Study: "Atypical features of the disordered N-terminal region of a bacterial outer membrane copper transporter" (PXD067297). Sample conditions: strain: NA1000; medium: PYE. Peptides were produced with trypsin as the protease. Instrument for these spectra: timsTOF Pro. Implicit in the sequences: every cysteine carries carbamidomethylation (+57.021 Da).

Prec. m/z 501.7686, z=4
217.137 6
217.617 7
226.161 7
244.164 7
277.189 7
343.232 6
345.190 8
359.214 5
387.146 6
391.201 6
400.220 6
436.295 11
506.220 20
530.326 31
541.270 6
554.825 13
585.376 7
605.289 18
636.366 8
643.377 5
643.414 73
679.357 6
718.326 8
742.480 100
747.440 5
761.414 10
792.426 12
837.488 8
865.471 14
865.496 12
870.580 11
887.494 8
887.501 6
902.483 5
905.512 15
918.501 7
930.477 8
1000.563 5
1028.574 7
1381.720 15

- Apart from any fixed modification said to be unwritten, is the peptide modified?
  The answer is no.

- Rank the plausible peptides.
  FKDDVQYGDNRLPIVPK, high, 99%

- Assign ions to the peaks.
  244.164 [y2] | 277.189 [y5++] | 343.232 [y3] | 391.201 [b3] | 506.220 [b4] | 554.825 [y10++] | 605.289 [b5] | 636.366 [y11++]
Probable co-eluting peptide: MKVILLER (2+), giving 530.326 [y4] | 585.376 [b5] | 643.414 [y5] | 742.480 [y6]